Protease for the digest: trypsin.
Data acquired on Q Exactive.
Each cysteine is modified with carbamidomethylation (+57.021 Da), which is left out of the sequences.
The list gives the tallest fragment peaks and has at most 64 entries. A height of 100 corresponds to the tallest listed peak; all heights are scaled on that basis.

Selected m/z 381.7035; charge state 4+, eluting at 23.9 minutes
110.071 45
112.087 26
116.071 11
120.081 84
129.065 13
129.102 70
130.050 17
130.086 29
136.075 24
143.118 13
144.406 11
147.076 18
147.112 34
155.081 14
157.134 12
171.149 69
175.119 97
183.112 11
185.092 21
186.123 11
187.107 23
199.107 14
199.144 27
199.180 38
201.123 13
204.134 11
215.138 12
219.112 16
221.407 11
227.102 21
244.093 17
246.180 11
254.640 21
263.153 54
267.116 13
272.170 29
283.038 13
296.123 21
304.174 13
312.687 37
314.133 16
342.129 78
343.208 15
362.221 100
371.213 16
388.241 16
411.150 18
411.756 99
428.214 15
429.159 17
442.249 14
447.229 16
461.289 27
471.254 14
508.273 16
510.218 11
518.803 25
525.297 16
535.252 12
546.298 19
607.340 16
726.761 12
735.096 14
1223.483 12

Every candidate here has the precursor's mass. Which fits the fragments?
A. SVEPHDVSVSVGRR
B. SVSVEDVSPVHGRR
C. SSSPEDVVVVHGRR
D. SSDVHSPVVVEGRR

Option C, SSSPEDVVVVHGRR. Matched fragment ions of the b and y series: 4 for A, 7 for B, 10 for C and 4 for D.

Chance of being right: 0.99
Ion assignments:
110.071,immonium H
112.087,immonium R-NH3
130.086,y3^3
147.076,a2
175.119,y1
244.093,b3-H2O
254.640,y4-NH3^2
263.153,y4^2
296.123,internal SPE-H2O
304.174,y5-NH3^2
312.687,y5^2
314.133,internal SPE
342.129,internal PED
362.221,y6^2
371.213,y3-NH3
388.241,y3
411.756,y7^2
429.159,internal SPED
461.289,y8^2
508.273,y4-NH3
518.803,y9^2
525.297,y4
607.340,y5-NH3